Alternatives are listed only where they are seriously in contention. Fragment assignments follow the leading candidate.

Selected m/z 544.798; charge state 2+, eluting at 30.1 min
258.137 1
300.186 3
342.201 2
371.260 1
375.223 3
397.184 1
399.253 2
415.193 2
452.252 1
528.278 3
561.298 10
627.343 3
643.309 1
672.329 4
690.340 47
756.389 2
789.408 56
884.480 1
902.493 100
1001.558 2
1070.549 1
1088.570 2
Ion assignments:
y3 +VEK	375.223
y4 +W	561.298
y5 +E	690.340
y6 +V	789.408
y7 +L	902.493
y8 +V	1001.558
b3 +SVL	300.186
b4 +V	399.253
y5-H2O	672.329
y7-H2O	884.480
a4	371.260
int. LVE	342.201
int. VEW-H2O	397.184
int. VEW	415.193
int. LVEW	528.278
Top hit: SVLVEWVEK
Reliability: 0.99
PTMs: none; Elemental formula: C51H81N11O15; Intensity explained: 95%; Bond coverage: 6 of 8; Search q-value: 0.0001; Cleavage: one end was not made by the enzyme

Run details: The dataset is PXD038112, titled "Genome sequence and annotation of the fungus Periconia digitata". Source species: Periconia digitata. Experimental condition: strain: Y3 (CNCM I-4278); material: mycelium. Peptides were generated by digestion with trypsin. MS instrument: timsTOF Pro.